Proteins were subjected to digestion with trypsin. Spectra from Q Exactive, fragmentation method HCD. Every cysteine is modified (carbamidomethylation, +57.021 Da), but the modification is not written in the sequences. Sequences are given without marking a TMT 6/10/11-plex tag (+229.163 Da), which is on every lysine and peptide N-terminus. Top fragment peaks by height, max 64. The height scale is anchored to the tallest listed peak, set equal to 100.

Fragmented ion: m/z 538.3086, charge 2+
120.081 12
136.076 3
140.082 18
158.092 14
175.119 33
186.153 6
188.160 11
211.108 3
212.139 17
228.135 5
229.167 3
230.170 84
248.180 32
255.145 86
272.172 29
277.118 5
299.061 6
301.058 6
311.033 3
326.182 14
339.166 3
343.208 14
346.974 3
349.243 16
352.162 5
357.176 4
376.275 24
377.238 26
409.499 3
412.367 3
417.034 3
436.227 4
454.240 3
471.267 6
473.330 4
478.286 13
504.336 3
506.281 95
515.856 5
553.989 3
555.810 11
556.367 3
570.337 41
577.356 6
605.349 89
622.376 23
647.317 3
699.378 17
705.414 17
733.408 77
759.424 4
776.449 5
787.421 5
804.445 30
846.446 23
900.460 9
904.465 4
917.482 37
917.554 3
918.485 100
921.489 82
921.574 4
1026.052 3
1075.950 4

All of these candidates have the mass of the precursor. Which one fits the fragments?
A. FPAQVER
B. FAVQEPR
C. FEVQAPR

(C)
The b and y ion matches total 3 for A, 5 for B and 11 for C.

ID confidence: 99%
Identified fragments: 120.08 -> immonium F, 158.09 -> y1-NH3, 175.12 -> y1, 228.14 -> int(VQ), 230.17 -> tag ion, 255.15 -> y2-NH3, 272.17 -> y2, 326.18 -> y3-NH3, 339.17 -> int(EVQ-H2O), 343.21 -> y3, 349.24 -> a1, 357.18 -> int(EVQ), 377.24 -> b1, 454.24 -> y4-NH3, 471.27 -> y4, 478.29 -> a2, 506.28 -> b2, 570.34 -> y5, 577.36 -> a3, 605.35 -> b3, 699.38 -> y6, 705.41 -> a4, 733.41 -> b4, 776.45 -> a5, 787.42 -> b5-NH3, 804.45 -> b5